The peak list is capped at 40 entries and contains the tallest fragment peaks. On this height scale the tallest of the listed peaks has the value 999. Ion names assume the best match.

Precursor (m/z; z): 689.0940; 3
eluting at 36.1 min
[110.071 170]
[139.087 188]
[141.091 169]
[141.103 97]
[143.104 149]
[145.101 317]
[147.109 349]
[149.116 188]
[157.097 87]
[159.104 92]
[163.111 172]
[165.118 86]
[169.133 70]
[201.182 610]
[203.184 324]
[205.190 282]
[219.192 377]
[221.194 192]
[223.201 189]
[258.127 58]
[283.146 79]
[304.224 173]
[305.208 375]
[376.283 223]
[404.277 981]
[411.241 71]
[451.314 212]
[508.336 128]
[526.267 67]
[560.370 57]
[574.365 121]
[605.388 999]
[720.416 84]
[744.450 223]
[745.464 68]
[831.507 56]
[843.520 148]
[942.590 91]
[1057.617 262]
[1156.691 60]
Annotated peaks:
* 451.31 = y1
* 508.34 = y2
* 605.39 = y3
* 720.42 = y4
* 831.51 = y10++
* 404.28 = b1
* 574.37 = b5++
* 376.28 = a1
* 744.45 = PVK(itraq8)D internal
* 843.52 = PVK(itraq8)DV internal
* 942.59 = PVK(itraq8)DVV internal
* 305.21 = tag ion
Suggested sequence: (itraq8)-VPVK(itraq8)DVVDPGK(itraq8)
Confidence in the match: 0.99
Mass error: -5.3 ppm; Share of listed intensity explained: 42%; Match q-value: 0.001; Source protein: Filamin C (FLNC, A0A452FH25); Position in protein: 1436-1446; Measured neutral mass: 2064.260 Da

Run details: Sample from Capra hircus. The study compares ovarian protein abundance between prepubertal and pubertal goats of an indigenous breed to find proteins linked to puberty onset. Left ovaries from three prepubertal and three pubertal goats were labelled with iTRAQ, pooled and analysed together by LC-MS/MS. Recorded for this sample: strain: Anhui white goat; material: ovary; itraq mix: prepubertal and pubertal ovaries. The digest was prepared with trypsin. The mass spectrometer was Q Exactive HF.